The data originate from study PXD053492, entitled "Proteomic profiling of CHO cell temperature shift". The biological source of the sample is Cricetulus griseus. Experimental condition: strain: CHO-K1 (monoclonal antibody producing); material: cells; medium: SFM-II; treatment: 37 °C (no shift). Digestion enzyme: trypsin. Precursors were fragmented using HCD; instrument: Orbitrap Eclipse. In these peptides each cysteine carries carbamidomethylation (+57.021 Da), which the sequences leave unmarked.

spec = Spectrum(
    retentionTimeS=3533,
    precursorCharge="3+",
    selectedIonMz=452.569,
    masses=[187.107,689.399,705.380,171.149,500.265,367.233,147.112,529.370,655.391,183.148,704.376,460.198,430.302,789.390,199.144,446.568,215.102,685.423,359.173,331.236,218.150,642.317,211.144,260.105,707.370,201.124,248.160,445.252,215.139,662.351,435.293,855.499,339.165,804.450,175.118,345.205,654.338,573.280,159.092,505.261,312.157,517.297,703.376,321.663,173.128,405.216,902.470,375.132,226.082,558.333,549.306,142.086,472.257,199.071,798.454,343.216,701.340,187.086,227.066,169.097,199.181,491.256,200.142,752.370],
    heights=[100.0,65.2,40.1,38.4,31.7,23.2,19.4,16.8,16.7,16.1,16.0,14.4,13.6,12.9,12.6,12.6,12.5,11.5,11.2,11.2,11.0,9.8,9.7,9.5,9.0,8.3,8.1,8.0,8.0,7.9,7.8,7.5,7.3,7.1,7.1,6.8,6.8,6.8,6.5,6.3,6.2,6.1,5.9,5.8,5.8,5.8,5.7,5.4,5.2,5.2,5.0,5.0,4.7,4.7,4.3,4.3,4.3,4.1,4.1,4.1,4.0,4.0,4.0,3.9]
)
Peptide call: QDIPLFHQETK, 99%
PTMs: none; Molecular formula: C61H94N16O19; Cleavages seen: 7 of 10; Protein: Kinectin 1 (Ktn1, A0A8C2MDD5); Species: Cricetulus griseus; Measured neutral mass: 1354.685 Da; Order not shown by the fragments: Q1-I3, Q8-E9
Fragment annotation: y1 at 147.11, b2-H2O at 226.08, b2-NH3 at 227.07, y2 at 248.16, y5++ at 321.66, b3-H2O at 339.17, prec-H2O+++ at 446.57, y8-H2O++ at 491.26, y8++ at 500.27, y4 at 505.26, b5-H2O at 549.31, y5 at 642.32, y6 at 789.39, y7 at 902.47